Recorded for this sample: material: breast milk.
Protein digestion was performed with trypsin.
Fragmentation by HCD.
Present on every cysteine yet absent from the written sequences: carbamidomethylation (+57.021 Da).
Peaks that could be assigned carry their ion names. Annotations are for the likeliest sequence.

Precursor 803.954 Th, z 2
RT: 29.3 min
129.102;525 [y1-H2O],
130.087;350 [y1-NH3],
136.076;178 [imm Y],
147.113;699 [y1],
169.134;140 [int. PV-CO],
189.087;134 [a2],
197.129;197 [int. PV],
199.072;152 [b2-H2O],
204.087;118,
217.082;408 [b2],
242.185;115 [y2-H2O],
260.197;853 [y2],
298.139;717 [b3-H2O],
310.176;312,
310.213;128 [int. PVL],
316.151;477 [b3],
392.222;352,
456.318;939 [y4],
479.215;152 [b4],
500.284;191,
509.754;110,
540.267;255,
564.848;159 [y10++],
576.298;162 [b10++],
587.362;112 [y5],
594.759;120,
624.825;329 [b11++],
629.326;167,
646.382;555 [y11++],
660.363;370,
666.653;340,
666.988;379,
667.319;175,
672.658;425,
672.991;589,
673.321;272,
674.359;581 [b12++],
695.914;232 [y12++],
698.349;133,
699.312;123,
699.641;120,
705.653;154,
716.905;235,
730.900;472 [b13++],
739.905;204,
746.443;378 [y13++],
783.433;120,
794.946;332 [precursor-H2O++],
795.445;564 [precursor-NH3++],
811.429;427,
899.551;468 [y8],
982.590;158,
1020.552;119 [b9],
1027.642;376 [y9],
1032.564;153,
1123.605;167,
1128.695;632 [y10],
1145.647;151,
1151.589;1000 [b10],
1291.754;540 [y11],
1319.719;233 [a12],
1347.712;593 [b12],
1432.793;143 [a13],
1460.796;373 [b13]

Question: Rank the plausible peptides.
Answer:
- DTVYTKGRVMPVLK [confident, 99%]

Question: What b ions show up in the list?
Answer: b2, b3, b4, b9, b10, b11, b12 and b13.